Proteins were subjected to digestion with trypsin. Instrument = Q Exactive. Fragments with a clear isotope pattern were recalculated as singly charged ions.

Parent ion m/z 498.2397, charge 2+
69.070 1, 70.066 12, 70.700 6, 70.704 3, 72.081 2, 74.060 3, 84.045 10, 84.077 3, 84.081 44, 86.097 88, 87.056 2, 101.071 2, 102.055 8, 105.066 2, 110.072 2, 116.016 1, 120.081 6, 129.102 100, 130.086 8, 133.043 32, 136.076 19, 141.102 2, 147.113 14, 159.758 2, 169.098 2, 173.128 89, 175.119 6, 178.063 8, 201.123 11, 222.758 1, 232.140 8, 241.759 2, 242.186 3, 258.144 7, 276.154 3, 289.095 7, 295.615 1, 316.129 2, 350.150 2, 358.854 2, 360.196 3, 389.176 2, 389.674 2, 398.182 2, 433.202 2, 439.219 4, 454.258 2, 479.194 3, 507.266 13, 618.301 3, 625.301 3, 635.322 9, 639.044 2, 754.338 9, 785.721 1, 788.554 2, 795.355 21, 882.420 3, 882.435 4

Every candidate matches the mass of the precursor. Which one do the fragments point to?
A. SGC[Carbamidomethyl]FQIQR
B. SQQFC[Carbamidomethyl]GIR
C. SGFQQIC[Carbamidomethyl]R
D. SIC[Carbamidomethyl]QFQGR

Choose D, SIC[Carbamidomethyl]QFQGR. Matched b and y ions stand at 1 for A, 1 for B, 1 for C and 8 for D.

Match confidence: 0.99
Explained peaks: Q-NH3 immonium 84.045, L/I immonium 86.097, Q immonium 101.071, F immonium 120.081, C(cam) immonium 133.043, a2 173.128, y1 175.119, b2 201.123, y2 232.140, int C[Carbamidomethyl]Q 289.095, y3 360.196, y6(2+) 398.182, y4 507.266, y5-NH3 618.301, y5 635.322, y6 795.355